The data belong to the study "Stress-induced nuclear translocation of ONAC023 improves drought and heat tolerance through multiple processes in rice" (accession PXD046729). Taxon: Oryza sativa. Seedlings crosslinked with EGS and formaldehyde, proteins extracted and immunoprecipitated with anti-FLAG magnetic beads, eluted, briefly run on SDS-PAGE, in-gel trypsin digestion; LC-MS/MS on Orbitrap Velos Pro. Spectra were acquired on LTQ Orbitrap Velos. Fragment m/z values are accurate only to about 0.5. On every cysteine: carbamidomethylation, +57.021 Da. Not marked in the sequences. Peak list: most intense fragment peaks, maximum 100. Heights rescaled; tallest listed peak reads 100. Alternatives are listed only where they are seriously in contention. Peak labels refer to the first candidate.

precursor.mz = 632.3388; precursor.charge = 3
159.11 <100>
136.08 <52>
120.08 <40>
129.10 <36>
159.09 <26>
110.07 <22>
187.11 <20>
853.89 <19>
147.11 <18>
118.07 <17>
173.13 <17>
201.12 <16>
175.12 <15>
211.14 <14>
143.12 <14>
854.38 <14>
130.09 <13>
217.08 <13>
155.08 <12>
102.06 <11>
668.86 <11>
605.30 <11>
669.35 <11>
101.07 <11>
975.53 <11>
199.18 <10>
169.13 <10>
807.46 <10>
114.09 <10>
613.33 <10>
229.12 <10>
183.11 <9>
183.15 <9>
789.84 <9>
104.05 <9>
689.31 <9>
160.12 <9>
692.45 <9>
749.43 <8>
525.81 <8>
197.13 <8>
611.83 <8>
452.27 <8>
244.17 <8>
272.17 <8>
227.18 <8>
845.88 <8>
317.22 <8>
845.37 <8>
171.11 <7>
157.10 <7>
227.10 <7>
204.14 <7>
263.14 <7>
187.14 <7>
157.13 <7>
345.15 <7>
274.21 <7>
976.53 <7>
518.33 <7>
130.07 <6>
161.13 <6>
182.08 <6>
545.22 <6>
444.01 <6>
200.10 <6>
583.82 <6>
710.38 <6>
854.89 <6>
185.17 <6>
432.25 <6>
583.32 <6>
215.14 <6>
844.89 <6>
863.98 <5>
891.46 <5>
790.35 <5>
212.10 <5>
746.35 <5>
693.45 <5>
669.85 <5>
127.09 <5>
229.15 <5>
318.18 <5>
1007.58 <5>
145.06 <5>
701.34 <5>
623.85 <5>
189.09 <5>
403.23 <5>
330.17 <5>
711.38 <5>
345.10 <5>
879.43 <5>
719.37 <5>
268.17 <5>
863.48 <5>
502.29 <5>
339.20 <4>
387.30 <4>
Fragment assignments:
ion	m/z
y1	175.12
y3	345.15
y3^2+	173.13
y5	605.30
y9	975.53
y12^2+	668.86
y17^2+	891.46
b2	185.17
b4	403.23
b5	502.29
imm F	120.08
y9 iso1	976.53
Leading candidate: LAAFVGS[+79.9663]PPLSLGLFGLR
Estimated confidence: leaning
Alternative assignments: LAAFVGSPPLS[+79.9663]LGLFGLR (doubtful)
The site of the modification is ambiguous.